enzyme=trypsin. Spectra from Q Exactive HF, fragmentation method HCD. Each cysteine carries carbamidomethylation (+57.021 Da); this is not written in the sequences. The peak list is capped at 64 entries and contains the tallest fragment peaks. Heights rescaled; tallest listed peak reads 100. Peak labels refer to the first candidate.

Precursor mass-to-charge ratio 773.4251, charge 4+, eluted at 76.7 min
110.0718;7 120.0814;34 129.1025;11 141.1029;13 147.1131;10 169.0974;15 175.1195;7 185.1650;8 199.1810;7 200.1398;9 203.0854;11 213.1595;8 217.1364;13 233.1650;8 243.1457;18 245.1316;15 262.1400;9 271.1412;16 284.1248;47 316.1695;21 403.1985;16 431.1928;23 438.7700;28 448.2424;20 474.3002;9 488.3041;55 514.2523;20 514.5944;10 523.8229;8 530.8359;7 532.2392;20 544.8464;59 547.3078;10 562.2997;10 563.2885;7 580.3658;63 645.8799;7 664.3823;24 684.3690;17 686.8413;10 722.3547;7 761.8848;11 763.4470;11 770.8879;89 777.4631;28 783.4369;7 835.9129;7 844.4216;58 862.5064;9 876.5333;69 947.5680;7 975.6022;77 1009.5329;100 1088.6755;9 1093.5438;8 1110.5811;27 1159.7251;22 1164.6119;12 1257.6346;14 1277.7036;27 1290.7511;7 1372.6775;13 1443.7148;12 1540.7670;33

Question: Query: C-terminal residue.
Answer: K = lysine.

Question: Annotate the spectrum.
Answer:
| m/z | ion |
|---|---|
| 110.07 | imm H |
| 120.08 | imm F |
| 129.10 | y1-H2O |
| 141.10 | PA-CO internal |
| 147.11 | y1 |
| 169.10 | PA internal |
| 185.17 | VI-CO internal |
| 199.18 | a2 |
| 203.09 | AM internal |
| 213.16 | VI internal |
| 217.14 | ML-CO internal |
| 245.13 | ML internal |
| 262.14 | y2 |
| 284.12 | PAD internal |
| 316.17 | IAM internal |
| 431.19 | FPAD internal |
| 438.77 | b8++ |
| 448.24 | y4 |
| 488.30 | b9++ |
| 532.24 | PADFT internal |
| 544.85 | b10++ |
| 547.31 | y5 |
| 562.30 | PEVHV internal |
| 563.29 | y15+++ |
| 580.37 | b11++ |
| 645.88 | b12++ |
| 664.38 | b6 |
| 684.37 | y6 |
| 686.84 | y12++ |
| 722.35 | y13++ |
| 761.88 | y14-H2O++ |
| 770.89 | y14++ |
| 777.46 | b7 |
| 783.44 | y7 |
| 835.91 | y15-NH3++ |
| 844.42 | y15++ |
| 876.53 | b8 |
| 975.60 | b9 |
| 1009.53 | y9 |
| 1088.68 | b10 |
| 1110.58 | y10 |
| 1159.73 | b11 |
| 1290.75 | b12 |
| 1372.68 | y12 |
| 1443.71 | y13 |
| 1540.77 | y14 |

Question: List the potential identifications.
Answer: ILSHNVIVVIAMLFPADFTPEVHVSVDK, probability 99%

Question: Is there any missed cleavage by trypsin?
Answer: It has none.

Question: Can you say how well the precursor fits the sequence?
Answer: Calc. m/z 773.4229, error +2.9 ppm.

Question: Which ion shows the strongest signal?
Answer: The m/z 1009.5329 peak is y9, meaning the last 9 residues (PEVHVSVDK), charge 1+.

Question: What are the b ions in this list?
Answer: b6, b7, b8, b9, b10, b11 and b12.